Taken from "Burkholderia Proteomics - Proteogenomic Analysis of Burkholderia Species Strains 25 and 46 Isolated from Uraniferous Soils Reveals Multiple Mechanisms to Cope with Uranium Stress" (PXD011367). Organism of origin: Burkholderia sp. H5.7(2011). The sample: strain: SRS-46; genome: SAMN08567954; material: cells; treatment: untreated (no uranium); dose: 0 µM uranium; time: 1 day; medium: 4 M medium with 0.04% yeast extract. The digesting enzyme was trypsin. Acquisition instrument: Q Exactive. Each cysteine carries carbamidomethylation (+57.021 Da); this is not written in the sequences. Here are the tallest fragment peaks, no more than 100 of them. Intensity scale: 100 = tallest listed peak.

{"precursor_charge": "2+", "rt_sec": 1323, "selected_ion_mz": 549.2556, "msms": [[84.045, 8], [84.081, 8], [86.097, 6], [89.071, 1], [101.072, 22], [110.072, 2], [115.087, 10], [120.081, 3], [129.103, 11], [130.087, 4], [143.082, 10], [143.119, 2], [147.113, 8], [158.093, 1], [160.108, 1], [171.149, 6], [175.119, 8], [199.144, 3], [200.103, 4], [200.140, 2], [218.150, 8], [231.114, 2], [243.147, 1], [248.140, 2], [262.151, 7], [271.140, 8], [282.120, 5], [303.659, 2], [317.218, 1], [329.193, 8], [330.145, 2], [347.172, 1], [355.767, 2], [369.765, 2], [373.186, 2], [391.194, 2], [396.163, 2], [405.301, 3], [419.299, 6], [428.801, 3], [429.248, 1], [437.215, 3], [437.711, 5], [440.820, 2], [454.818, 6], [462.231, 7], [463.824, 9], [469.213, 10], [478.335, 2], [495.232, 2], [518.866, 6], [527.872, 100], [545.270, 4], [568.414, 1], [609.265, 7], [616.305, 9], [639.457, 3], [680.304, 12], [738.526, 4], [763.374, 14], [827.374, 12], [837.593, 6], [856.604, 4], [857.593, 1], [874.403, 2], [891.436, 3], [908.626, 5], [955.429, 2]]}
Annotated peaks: 175.119 y1 +R, 262.151 y2 +S, 391.194 y3 +E, 462.231 y4 +A, 827.374 y7 +YAM, 955.429 y8 +Q, 143.082 b2 +AA, 271.140 b3 +Q, 158.093 y1-NH3, 373.186 y3-H2O, 469.213 y8-H2O++, 115.087 a2, 243.147 a3, 84.045 imm. E-H2O, 101.072 imm. Q
Shortlist:
1. AAQYAMAESR, 0.99
Elemental formula: C45H72N14O16S | Theoretical neutral mass: 1096.4971 Da | Matched intensity: 26% | Backbone bonds with an ion: 6 of 9